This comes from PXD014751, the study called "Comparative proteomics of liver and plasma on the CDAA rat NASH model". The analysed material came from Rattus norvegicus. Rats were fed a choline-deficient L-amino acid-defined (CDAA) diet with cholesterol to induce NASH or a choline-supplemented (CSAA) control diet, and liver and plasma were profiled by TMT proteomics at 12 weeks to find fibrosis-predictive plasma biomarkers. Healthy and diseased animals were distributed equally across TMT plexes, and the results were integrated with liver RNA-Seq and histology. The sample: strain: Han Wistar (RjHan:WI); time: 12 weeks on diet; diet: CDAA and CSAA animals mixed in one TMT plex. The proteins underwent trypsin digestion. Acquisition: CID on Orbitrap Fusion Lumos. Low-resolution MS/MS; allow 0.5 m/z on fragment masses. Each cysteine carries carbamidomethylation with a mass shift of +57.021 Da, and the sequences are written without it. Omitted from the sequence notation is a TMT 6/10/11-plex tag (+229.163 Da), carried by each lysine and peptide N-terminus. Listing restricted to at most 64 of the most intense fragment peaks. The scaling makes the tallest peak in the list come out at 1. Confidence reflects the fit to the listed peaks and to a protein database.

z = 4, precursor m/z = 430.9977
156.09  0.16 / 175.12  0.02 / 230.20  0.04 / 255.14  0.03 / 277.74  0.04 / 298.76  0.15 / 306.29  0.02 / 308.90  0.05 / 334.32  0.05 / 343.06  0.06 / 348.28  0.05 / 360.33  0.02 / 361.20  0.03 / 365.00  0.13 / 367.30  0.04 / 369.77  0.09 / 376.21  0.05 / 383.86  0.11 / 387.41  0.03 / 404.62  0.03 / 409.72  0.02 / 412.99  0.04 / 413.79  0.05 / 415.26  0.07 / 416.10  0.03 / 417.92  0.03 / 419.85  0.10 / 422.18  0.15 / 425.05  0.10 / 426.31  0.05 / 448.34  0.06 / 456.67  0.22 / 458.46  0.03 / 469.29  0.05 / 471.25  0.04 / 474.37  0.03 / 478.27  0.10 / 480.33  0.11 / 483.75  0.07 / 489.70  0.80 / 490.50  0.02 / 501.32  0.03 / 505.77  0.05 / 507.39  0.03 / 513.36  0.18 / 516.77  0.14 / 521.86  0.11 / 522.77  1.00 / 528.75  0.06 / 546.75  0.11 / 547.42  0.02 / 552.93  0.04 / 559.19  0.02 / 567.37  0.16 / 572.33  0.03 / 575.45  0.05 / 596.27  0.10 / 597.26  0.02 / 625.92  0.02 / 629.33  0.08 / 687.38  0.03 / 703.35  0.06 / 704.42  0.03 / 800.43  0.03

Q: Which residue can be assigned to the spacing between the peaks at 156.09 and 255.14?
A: The separation is 99.05, consistent with valine (V) at residue mass 99.07.

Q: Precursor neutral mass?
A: 1719.962 Da, from (m/z − 1.00728) × 4.

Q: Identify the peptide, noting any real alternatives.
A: LQTGHEDKVVH, 99%

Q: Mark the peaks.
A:
  522.77 b10 3+
  489.70 b9 3+
  456.67 b8 3+
  156.09 y1
  365.00 y7 3+
  383.86 b5 2+
  546.75 y7 2+
  478.27 y6 2+
  629.33 b4
  413.79 y5 2+
  575.45 y8 2+
  471.25 b2
  255.14 y2
  572.33 b3
  625.92 y9 2+

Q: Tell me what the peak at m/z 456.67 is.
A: For m/z 456.67, the assignment is b8 3+: the first 8 residues (LQTGHEDK), charge 3+.

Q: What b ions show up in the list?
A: b2, b3, b4, b5, b8, b9 and b10.